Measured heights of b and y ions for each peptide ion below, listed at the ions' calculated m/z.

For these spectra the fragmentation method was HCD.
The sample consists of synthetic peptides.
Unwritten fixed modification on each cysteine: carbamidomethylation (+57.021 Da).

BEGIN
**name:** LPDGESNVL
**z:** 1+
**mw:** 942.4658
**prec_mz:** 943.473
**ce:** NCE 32
mass	relative abundance	assignment
512.235	999	b5+
812.378	980	b8+
713.310	933	b7+
830.389	521	y8+
599.267	415	b6+
326.171	283	b3+
211.144	207	b2+
383.193	205	b4+
231.170	74	y2+
END

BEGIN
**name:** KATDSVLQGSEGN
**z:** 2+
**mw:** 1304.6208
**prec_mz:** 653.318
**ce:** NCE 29
mass	relative abundance	assignment
190.082	999	y2+
133.061	870	y1+
843.457	837	b8+
715.398	788	b7+
602.314	741	b6+
463.178	613	y5+
591.237	474	y6+
1116.553	470	b11+
704.321	338	y7+
319.125	310	y3+
987.511	283	b10+
900.479	268	b9+
1173.575	232	b12+
416.214	210	b4+
406.157	154	y4+
503.246	104	b5+
450.743	94	b9++
301.187	92	b3+
422.232	87	b8++
494.259	72	b10++
358.203	71	b7++
587.291	68	b12++
200.139	66	b2+
803.389	26	y8+
558.780	26	b11++
890.421	18	y9+
1106.496	13	y11+
END

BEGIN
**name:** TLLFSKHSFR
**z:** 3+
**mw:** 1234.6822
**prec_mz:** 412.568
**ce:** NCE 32
mass	relative abundance	assignment
546.278	999	y4+
761.405	724	y6+
454.741	644	y7++
511.283	440	y8++
409.219	400	y3+
381.206	379	y6++
215.139	314	b2+
674.373	234	y5+
908.474	211	y7+
273.643	207	y4++
175.119	157	y1+
337.690	116	y5++
322.187	67	y2+
567.825	42	y9++
328.223	6	b3+
END

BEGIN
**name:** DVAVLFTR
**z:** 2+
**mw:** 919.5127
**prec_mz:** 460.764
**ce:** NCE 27
mass	relative abundance	assignment
706.425	999	y6+
536.319	615	y4+
215.103	461	b2+
286.140	411	b3+
635.388	363	y5+
423.235	242	y3+
385.208	94	b4+
276.167	33	y2+
175.119	30	y1+
268.663	18	y4++
498.292	10	b5+
318.197	9	y5++
353.716	5	y6++
403.250	3	y7++
END

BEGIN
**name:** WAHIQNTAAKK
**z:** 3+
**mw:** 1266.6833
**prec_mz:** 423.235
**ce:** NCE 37
mass	relative abundance	assignment
147.113	999	y1+
395.183	838	b3+
275.208	628	y2+
417.282	589	y4+
346.245	470	y3+
508.267	374	b4+
518.330	253	y5+
636.325	190	b5+
632.373	145	y6+
873.515	137	y8+
760.431	124	y7+
254.637	114	b4++
505.791	73	y9++
750.368	71	b6+
259.668	44	y5++
END

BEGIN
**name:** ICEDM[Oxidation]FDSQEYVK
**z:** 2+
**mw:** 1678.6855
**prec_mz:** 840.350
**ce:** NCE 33
mass	relative abundance	assignment
274.122	999	b2+
753.378	609	y6+
147.113	597	y1+
868.405	568	y7+
409.245	536	y3+
1015.473	523	y8+
246.181	480	y2+
538.287	346	y4+
1277.535	249	y10+
1406.578	231	y11+
518.192	165	b4+
1162.509	155	y9+
403.165	153	b3+
666.346	140	y5+
783.808	88	y12++
665.227	55	b5+
927.322	37	b7+
1566.609	36	y12+
812.295	32	b6+
1271.455	25	b10+
1142.413	23	b9+
581.758	18	y9++
1014.354	15	b8+
639.271	10	y10++
END

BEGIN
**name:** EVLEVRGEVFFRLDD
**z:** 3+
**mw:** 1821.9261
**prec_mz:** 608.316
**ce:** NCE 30
mass	relative abundance	assignment
797.915	999	y13++
741.373	557	y12++
676.852	461	y11++
665.325	246	y5+
134.045	238	y1+
812.394	219	y6+
229.118	202	b2+
731.396	198	b12++
518.257	120	y4+
911.462	98	y7+
249.072	95	y2+
912.479	90	b8+
627.317	84	y10++
END

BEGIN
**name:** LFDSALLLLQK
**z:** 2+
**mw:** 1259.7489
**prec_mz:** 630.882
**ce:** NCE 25
mass	relative abundance	assignment
1000.604	999	y9+
261.160	627	b2+
727.508	350	y6+
501.340	266	y4+
614.424	249	y5+
388.255	243	y3+
885.577	230	y8+
376.187	229	b3+
798.545	184	y7+
647.340	150	b6+
147.113	146	y1+
1147.672	135	y10+
534.256	133	b5+
760.424	105	b7+
275.171	99	y2+
873.508	90	b8+
463.219	85	b4+
574.340	65	y10++
END

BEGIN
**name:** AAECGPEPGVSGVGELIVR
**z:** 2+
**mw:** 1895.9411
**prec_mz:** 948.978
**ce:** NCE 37
mass	relative abundance	assignment
1182.684	999	y12+
929.541	336	y9+
175.119	163	y1+
686.420	150	y6+
842.509	146	y8+
1465.801	146	y15+
1408.779	137	y14+
272.124	121	b3+
1085.631	114	y11+
143.081	112	b2+
591.846	109	y12++
500.355	94	y4+
274.187	74	y2+
1028.610	73	y10+
1311.727	62	y13+
629.398	45	y5+
785.488	41	y7+
387.271	34	y3+
END

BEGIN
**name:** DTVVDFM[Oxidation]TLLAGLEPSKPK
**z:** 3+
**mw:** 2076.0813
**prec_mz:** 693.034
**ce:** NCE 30
mass	relative abundance	assignment
881.476	999	y16++
831.942	587	y15++
926.531	408	y9+
855.493	406	y8+
217.082	347	b2+
931.011	302	y17++
774.429	257	y14++
1039.615	242	y10+
556.345	221	y5+
316.150	205	b3+
463.769	163	y9++
244.166	162	y2+
END